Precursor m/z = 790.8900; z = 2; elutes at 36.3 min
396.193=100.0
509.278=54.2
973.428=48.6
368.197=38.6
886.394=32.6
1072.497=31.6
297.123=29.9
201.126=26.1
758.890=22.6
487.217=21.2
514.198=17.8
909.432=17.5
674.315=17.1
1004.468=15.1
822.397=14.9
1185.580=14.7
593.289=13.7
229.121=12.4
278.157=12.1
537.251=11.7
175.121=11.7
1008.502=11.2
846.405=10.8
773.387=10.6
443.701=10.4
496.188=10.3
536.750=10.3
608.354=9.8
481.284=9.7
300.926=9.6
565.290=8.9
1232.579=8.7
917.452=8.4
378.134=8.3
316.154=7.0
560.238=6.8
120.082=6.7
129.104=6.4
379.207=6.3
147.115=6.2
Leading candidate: (-17.03)-QNAVIVSPDHGGM(+15.99)TR (very strong, 99%)
Modified residues: cyclisation to pyroglutamate on the N-terminus and oxidation on M13 | Molecular formula: C65H105N21O23S | Cleavages seen: 8 of 14
Ion assignments: 175.121 = y1, 297.123 = b3, 368.197 = a4, 396.193 = b4, 443.701 = y8++, 481.284 = a5, 487.217 = y9++, 509.278 = b5, 536.750 = y10++, 537.251 = y5, 674.315 = y6, 758.890 = prec-CH4SO++, 822.397 = y8-CH4SO, 886.394 = y8, 909.432 = y9-CH4SO, 973.428 = y9, 1008.502 = y10-CH4SO, 1072.497 = y10, 1185.580 = y11

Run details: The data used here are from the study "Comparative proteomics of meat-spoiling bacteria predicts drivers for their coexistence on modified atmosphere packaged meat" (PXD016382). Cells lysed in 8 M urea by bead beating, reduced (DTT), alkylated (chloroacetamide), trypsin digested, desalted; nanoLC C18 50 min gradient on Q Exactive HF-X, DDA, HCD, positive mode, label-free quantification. Protein digestion was performed with trypsin. The instrument in this experiment was Q Exactive HF-X; ions were fragmented by HCD.